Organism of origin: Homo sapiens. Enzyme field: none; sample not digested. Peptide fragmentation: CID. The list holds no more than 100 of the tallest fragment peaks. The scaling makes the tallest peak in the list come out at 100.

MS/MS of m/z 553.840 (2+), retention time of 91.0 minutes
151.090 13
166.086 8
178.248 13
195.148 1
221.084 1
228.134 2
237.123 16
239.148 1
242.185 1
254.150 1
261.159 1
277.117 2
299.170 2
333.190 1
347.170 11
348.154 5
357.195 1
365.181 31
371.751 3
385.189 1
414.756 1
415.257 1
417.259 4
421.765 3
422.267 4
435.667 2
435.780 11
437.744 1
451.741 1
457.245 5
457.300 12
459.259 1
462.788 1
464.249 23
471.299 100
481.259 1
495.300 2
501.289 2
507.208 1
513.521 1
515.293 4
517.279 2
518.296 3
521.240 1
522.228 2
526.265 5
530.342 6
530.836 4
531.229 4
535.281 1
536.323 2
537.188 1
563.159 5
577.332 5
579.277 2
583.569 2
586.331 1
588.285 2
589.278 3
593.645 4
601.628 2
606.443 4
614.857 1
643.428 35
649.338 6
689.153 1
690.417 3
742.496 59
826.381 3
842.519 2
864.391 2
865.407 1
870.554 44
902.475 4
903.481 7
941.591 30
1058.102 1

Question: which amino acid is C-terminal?
Phenylalanine, written F.

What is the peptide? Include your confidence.
RLFLLVQAF [0.99]

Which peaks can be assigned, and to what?
166.086 is y1; 228.134 is int(VQ); 237.123 is y2; 261.159 is int(LF); 299.170 is int(VQA); 347.170 is y3-H2O; 348.154 is y3-NH3; 365.181 is y3; 371.751 is b6++; 417.259 is b3; 435.780 is b7++; 462.788 is b8-NH3++; 464.249 is y4; 471.299 is b8++; 530.342 is b4; 577.332 is y5; 643.428 is b5; 690.417 is y6; 742.496 is b6; 870.554 is b7; 941.591 is b8

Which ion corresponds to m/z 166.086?
For m/z 166.086, the assignment is y1: the last residue (F), charge 1+.

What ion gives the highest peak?
Ion b8++ is the peak at m/z 471.299: the first 8 residues (RLFLLVQA), charge 2+.

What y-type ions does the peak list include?
y1, y2, y3, y4, y5 and y6.